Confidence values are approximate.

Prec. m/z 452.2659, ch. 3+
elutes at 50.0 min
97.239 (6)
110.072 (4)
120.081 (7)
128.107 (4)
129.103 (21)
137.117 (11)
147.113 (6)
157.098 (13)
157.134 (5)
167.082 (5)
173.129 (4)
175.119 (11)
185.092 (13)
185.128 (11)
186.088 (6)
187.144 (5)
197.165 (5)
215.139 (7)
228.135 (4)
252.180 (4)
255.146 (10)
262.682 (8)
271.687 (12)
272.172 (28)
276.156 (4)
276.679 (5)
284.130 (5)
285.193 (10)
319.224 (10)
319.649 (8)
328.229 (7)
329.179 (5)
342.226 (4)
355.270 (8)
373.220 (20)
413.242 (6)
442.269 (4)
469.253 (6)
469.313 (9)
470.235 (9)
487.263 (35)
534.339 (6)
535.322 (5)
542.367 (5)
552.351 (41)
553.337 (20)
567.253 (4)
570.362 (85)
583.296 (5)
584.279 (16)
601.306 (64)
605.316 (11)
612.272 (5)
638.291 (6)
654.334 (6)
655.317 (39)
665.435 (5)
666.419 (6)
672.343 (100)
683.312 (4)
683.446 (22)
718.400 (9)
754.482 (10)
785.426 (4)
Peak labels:
157.134: internal LA-CO
175.119: y1+
185.128: internal LA
186.088: internal AN
187.144: internal TL-CO
215.139: internal TL
228.135: internal LN
255.146: y2-NH3+
272.172: y2+
276.679: b5-H2O++
342.226: b6++
355.270: b3+
373.220: y3+
442.269: internal LLNT
469.253: y4-H2O+
469.313: b4+
470.235: y4-NH3+
487.263: y4+
542.367: a5+
552.351: b5-H2O+
553.337: b5-NH3+
570.362: b5+
583.296: y5-H2O+
584.279: y5-NH3+
601.306: y5+
654.334: y6-H2O+
655.317: y6-NH3+
665.435: b6-H2O+
666.419: b6-NH3+
672.343: y6+
683.446: b6+
754.482: b7+
785.426: y7+
Putative IDs:
* KLLNTLANNTPR | 0.99
Modified residues: none
Elemental formula: C58H103N19O18
Theoretical neutral mass: 1353.7728 Da
Precursor error: +2.2 ppm
Explained intensity: 73%
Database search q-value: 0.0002
Taxon: Drosophila melanogaster

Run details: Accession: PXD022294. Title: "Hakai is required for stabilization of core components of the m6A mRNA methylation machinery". The biological source of the sample is Drosophila melanogaster. Digested with trypsin. Instrument and fragmentation method: Q Exactive Plus, HCD.